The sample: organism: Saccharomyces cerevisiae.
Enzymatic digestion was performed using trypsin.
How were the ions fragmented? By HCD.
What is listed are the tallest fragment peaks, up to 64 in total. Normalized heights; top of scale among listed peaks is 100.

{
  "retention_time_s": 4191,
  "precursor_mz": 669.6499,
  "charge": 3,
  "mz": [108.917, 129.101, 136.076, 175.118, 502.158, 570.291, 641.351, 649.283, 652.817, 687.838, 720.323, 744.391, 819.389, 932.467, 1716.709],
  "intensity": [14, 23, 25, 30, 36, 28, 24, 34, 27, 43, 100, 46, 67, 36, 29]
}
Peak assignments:
- y1 +R, 175.118
- y5, 649.283
- y6 +A, 720.323
- y7 +V, 819.389
- y8 +L, 932.467
- y12++, 687.838
- y13++ +L, 744.391
- b4-H2O, 502.158
Rank 1: ENEM[Oxidation]LAQDKLVAETEDR (90%)
Modified residues: oxidation on M4; Molecular formula: C81H135N23O34S; Explained intensity: 70%; Bond coverage: 7 of 16; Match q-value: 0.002; Neutral mass: 2005.928 Da; Stretches of unproven order: E1-M4, A6-K9, E13-D16